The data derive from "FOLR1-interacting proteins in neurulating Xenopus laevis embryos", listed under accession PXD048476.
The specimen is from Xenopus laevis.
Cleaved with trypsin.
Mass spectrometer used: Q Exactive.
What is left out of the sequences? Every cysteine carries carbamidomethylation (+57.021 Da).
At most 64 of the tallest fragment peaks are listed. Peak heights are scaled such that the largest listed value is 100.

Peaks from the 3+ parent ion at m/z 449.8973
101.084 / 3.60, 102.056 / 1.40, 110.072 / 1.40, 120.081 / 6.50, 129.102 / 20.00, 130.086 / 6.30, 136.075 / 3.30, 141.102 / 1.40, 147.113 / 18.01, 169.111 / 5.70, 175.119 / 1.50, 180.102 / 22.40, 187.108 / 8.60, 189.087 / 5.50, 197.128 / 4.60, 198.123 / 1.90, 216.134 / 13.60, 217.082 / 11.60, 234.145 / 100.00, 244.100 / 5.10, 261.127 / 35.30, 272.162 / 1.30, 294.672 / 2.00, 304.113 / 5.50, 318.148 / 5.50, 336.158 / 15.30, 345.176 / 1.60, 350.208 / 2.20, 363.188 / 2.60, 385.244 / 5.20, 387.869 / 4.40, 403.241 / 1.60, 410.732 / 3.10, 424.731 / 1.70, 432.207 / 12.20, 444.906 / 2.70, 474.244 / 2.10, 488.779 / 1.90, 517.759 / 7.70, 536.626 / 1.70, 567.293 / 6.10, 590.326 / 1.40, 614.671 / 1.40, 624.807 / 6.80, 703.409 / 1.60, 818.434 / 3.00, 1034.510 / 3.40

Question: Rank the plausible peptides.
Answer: VDVSEDLTRGEK
Probability correct: 99%

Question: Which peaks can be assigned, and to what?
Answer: 102.056 -> imm E, 129.102 -> y1-H2O, 130.086 -> y1-NH3, 147.113 -> y1, 187.108 -> a2, 474.244 -> y8^2, 517.759 -> y9^2, 567.293 -> y10^2, 590.326 -> y5, 624.807 -> y11^2, 703.409 -> y6, 818.434 -> y7, 1034.510 -> y9

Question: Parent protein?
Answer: Blastomere cadherin (P33152), residues 496 to 507; the same sequence is also encoded elsewhere (other genes: 2).

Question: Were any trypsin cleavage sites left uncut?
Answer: 1, on the C-terminal side of R9.

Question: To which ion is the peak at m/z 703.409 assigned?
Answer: m/z: 703.409 | Ion: y6 | Description: the last 6 residues (LTRGEK), charge 1+